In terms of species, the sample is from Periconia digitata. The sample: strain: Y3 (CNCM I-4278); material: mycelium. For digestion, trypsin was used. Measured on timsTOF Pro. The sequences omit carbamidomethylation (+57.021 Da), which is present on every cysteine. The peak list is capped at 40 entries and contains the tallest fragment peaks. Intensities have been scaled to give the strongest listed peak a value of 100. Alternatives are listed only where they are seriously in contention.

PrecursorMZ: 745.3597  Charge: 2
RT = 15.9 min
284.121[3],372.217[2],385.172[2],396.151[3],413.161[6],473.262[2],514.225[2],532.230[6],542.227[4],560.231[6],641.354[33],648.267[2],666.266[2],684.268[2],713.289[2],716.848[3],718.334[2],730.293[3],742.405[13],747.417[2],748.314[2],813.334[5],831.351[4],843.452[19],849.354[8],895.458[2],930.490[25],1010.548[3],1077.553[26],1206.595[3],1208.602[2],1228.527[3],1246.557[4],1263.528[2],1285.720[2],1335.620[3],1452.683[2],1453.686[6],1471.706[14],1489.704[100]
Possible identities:
1. GPEEFSTTPATQPK, 99%
Calculated monoisotopic mass: 1488.7096 Da
Cleavages seen: 11 of 13
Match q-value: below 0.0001
Neutral mass: 1488.705 Da
Marked peaks: 372.217 is y3+ | 473.262 is y4+ | 641.354 is y6+ | 742.405 is y7+ | 843.452 is y8+ | 930.490 is y9+ | 1077.553 is y10+ | 1206.595 is y11+ | 1335.620 is y12+ | 716.848 is y13++ | 284.121 is b3+ | 413.161 is b4+ | 560.231 is b5+ | 748.314 is b7+ | 849.354 is b8+ | 1246.557 is b12+ | 542.227 is b5-H2O+ | 730.293 is b7-H2O+ | 831.351 is b8-H2O+ | 1228.527 is b12-H2O+ | 385.172 is a4+ | 1489.704 is parent+